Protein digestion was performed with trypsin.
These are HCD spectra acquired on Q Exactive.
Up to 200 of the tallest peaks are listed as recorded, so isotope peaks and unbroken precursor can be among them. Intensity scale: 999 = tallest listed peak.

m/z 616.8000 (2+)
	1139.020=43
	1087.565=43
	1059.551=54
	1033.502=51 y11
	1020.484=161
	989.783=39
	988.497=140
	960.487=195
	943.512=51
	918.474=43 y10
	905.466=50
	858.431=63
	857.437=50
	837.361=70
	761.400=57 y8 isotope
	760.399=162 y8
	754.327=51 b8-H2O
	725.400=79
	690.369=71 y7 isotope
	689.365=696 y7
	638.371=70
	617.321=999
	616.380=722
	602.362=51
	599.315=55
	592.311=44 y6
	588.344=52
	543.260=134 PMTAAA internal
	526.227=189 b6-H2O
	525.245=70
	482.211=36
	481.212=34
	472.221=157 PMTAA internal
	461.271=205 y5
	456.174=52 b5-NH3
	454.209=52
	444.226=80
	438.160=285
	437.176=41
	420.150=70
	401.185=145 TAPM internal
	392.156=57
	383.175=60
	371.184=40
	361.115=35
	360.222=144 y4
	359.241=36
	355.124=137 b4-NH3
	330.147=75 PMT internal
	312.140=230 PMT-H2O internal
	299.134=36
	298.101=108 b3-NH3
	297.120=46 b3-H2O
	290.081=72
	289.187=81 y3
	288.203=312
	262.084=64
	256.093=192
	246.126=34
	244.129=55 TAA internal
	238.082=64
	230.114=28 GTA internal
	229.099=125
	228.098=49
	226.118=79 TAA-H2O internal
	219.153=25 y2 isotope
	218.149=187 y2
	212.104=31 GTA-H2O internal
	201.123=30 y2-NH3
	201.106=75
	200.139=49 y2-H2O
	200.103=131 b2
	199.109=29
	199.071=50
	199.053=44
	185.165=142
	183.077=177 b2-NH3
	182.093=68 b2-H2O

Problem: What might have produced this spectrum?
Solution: QADGTAPMTAAAK - 99%

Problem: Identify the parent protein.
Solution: Uncharacterized protein (LMXM_26_2250, E9AYK5), residues 297 to 309.

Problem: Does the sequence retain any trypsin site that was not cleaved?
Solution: No, none.

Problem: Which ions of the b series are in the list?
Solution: b2.

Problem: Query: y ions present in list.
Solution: y2, y3, y4, y5, y6, y7, y8, y10 and y11.